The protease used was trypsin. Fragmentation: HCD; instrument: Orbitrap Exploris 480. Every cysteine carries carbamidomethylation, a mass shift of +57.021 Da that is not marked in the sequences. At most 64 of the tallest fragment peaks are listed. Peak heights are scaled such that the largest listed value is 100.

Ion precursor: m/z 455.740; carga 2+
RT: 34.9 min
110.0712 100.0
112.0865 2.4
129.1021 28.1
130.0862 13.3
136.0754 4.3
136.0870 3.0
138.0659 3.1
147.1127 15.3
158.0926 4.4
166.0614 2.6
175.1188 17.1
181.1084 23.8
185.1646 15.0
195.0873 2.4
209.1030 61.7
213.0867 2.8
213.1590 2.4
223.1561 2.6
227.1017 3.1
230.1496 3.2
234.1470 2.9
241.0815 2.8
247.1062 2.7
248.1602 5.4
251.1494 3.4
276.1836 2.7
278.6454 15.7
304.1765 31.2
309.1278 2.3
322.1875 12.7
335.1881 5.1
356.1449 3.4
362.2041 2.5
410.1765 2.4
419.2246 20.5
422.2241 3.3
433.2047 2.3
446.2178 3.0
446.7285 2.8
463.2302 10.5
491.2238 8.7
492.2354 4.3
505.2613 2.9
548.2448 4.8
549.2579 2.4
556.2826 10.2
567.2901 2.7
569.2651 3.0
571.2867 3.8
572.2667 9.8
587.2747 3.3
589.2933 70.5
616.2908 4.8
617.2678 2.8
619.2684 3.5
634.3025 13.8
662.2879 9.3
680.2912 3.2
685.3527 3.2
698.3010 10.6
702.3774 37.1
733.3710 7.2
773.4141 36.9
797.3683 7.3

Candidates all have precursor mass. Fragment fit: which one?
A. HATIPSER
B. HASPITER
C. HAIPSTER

C. The b and y ions that match come to 4 for A, 4 for B and 7 for C.

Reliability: 99%
Marked peaks: y1 +R at 175.1188, y4 +STE at 492.2354, y5 +P at 589.2933, y6 +I at 702.3774, y7 +A at 773.4141, b2 +HA at 209.1030, b3 +I at 322.1875, y1-NH3 at 158.0926, y5-H2O at 571.2867, y5-NH3 at 572.2667, y6-NH3 at 685.3527, b3-H2O at 304.1765, a2 at 181.1084, immonium H at 110.0712, immonium R-NH3 at 112.0865